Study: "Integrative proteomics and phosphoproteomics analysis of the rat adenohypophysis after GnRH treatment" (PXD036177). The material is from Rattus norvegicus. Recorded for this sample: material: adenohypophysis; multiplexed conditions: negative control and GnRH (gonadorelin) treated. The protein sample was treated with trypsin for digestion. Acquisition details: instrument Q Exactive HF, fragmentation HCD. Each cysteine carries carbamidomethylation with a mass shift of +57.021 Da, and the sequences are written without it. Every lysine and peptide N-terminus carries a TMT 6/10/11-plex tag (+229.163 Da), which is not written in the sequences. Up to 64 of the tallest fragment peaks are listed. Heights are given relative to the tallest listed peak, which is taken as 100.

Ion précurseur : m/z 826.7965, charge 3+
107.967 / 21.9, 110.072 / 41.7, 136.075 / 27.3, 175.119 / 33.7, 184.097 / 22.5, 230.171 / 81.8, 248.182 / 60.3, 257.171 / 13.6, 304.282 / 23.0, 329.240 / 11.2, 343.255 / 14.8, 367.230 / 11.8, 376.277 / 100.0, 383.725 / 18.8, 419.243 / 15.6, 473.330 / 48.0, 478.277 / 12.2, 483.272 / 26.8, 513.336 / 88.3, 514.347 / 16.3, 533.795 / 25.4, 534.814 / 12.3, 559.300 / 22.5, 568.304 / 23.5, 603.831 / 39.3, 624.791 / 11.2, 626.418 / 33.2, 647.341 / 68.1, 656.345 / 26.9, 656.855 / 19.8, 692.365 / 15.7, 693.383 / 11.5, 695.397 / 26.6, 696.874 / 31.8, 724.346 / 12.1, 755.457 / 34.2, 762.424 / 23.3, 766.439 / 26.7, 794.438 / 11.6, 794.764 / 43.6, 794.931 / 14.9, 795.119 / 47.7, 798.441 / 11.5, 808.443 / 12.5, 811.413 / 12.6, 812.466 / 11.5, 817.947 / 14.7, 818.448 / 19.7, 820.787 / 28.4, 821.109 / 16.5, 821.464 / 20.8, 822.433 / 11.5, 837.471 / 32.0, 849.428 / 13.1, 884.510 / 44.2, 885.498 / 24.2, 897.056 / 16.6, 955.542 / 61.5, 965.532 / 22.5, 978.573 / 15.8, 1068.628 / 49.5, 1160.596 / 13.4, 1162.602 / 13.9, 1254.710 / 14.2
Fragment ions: 376.277 [y1] | 513.336 [y2] | 257.171 [y2++] | 626.418 [y3] | 755.457 [y4] | 884.510 [y5] | 955.542 [y6] | 478.277 [y6++] | 1068.628 [y7] | 534.814 [y7++] | 1254.710 [y9] | 821.464 [y13++] | 367.230 [b1] | 695.397 [b4] | 766.439 [b5] | 383.725 [b5++] | 837.471 [b6] | 419.243 [b6++] | 965.532 [b7] | 483.272 [b7++] | 533.795 [b8++] | 656.345 [b11++] | 762.424 [b13++] | 568.304 [b9-H2O++] | 603.831 [b10-H2O++] | 647.341 [b11-H2O++] | 696.874 [b12-H2O++] | 820.787 [precursor-H2O+++] | 821.109 [precursor-NH3+++] | 110.072 [imm. H] | 230.171 [cleaved tag]
Proposed peptides:
1. HSQIAAQTSASVLAEELHK (99%)
Modifications: only the fixed ones
Chemical formula: C102[13C]8H182N28[15N]2O34
Precursor error: +1.3 ppm
Intensity explained: 61%
Bonds covered: 15 of 18
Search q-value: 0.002
Protein: Kinectin 1 (Ktn1, A0A8I6A4W2)
Protein positions: 591-609
Peptide ends: one end was not made by the enzyme
Residues whose order the peaks leave open: S2-I4, S9-A10